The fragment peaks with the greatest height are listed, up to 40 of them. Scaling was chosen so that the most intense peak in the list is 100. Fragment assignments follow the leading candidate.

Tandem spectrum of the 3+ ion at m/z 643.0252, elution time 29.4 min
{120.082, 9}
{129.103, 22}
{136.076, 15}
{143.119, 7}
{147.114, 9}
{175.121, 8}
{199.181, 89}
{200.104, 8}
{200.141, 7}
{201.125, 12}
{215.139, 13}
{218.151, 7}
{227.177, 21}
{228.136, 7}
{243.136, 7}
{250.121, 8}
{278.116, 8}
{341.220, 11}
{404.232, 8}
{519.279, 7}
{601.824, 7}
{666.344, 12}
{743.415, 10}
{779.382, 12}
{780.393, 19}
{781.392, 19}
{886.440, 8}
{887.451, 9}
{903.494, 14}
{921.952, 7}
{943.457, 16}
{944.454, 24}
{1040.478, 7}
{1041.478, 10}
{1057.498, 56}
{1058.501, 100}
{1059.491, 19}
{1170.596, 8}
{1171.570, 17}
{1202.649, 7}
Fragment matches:
129.103 y1-H2O
147.114 y1
215.139 a2
243.136 b2
601.824 y13 2+
743.415 y16 2+
903.494 y10
1202.649 y13
Peptide matches:
#1 ELAQAVIAEVGAGSAKDLGK (prob. 0.90)
Modifications: none; Molecular formula: C83H143N23O29; Error: +6.0 ppm; Explained intensity: 13%; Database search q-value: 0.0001; Taxon: Acididesulfobacillus acetoxydans; Neutral mass: 1926.054 Da

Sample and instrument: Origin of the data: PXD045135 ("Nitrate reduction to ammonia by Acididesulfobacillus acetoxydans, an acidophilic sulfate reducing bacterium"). Biological source: Acididesulfobacillus acetoxydans. Experimental condition: strain: DSM 29876; material: cells; medium: anoxic basal medium with glycerol and yeast extract; time: mid-exponential phase; treatment: nitrate as electron acceptor (20 mM nitrate). Proteins were cut into peptides with trypsin. The instrument was Orbitrap Exploris 480, and the fragmentation method was HCD.